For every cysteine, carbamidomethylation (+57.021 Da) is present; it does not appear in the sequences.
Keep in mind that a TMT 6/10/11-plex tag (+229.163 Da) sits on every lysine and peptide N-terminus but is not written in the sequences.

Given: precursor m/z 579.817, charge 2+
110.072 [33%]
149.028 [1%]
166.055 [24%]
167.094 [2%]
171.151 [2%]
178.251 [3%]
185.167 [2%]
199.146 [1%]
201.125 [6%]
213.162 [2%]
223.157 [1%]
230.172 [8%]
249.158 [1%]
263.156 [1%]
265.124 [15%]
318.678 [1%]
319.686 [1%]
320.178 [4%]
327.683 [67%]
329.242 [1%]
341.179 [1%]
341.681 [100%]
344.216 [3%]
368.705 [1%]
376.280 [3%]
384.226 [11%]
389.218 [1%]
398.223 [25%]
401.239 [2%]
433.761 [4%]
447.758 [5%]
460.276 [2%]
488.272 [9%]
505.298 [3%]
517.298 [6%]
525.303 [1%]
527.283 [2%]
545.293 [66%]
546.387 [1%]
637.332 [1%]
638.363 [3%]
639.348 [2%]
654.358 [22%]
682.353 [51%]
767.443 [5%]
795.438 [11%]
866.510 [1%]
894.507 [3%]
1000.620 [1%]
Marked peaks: imm. H = 110.072, y1 = 166.055, int(VV-CO) = 171.151, int(LV-CO) = 185.167, int(VV) = 199.146, y2-CH4SO = 201.125, int(LV) = 213.162, cleaved tag = 230.172, y2 = 265.124, b5²⁺ = 341.681, b1 = 344.216, b6-H2O²⁺ = 389.218, b6²⁺ = 398.223, b2 = 401.239, b7²⁺ = 447.758, a3 = 460.276, b3 = 488.272, a4 = 517.298, b4-H2O = 527.283, b4 = 545.293, a5 = 654.358, b5 = 682.353, a6 = 767.443, b6 = 795.438, a7 = 866.510, b7 = 894.507
Possible identities:
1. NGSGHLVVM(ox) | very strong
Modifications: oxidation on M9
Formula: C46[13C]4H84N13[15N]O15S
Explained intensity: 78%
Protein's organism: Desulfitobacterium hafniense
Neutral mass: 1157.619 Da
Peptide ends: one end was not made by the enzyme
Order not shown by the fragments: none

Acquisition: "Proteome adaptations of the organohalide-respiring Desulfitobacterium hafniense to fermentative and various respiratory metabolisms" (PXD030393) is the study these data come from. This sample is of Desulfitobacterium hafniense DCB-2 origin. The sample: strain: DCB-2; material: cells; extract: OFF-Gel peptide fraction; fraction: 09. Protease: trypsin. Mass spectrometer: Orbitrap Fusion Lumos. Fragmentation method: HCD.